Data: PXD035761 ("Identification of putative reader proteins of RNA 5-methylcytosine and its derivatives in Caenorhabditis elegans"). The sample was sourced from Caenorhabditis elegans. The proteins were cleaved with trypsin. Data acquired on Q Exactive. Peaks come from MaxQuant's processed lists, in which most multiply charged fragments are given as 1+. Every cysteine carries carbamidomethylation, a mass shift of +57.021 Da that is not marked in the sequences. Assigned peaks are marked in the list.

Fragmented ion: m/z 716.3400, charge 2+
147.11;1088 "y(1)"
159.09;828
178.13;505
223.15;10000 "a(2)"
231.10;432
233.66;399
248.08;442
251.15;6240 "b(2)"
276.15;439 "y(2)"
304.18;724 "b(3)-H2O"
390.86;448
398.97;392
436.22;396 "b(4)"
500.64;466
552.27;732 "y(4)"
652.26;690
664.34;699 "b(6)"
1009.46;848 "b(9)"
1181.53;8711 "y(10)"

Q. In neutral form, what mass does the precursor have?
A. In daltons, 1430.665, from (m/z − 1.00728) × 2.

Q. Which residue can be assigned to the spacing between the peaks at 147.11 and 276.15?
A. The separation is 129.04, consistent with glutamate (E) at residue mass 129.04.

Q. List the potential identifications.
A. HIANIDSEEFEK
Confidence: 0.99
Other candidates: none found

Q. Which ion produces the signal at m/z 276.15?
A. Ion: y(2). m/z: 276.15. Corresponds to the last 2 residues (EK), charge 1+.

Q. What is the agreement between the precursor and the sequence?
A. m/z (calc) = 716.3412; error = -1.6 ppm.

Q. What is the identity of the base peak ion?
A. m/z 223.15 is assigned as a(2), that is, the first 2 residues (HI), charge 1+, minus CO.